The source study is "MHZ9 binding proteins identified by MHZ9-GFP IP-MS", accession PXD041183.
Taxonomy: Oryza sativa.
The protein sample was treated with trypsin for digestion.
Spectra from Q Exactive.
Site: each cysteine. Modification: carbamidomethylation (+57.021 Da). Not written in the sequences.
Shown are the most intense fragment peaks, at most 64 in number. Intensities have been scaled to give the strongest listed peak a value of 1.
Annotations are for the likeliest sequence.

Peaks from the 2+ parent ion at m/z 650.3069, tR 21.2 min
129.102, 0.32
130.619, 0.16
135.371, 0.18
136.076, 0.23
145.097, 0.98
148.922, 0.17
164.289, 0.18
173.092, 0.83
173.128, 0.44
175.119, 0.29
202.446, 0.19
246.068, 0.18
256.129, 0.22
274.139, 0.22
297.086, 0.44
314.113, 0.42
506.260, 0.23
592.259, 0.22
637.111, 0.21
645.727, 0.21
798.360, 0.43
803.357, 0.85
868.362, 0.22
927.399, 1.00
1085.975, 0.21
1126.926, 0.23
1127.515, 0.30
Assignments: 175.119 is y(1) +R | 506.260 is y(4) +TET | 798.360 is y(6) +YE | 927.399 is y(7) +E | 1127.515 is y(9) +TV | 173.092 is b(2) +TA | 274.139 is b(3) +T | 256.129 is b(3)-H2O | 145.097 is a(2) | 136.076 is imm(Y)
Best hit: TATVEYETETR (0.99)
Mods: none; Elemental formula: C54H86N14O23; Calculated mass: 1298.5990 Da; Bond coverage: 6 of 10; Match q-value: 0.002; Protein: Elongation factor Tu (OJ1126_D09.31-1, A0A0P0VL59); Protein's organism: Oryza sativa; Measured neutral mass: 1298.599 Da; Order taken from the database: T1-A2, Y6-E7, T8-T10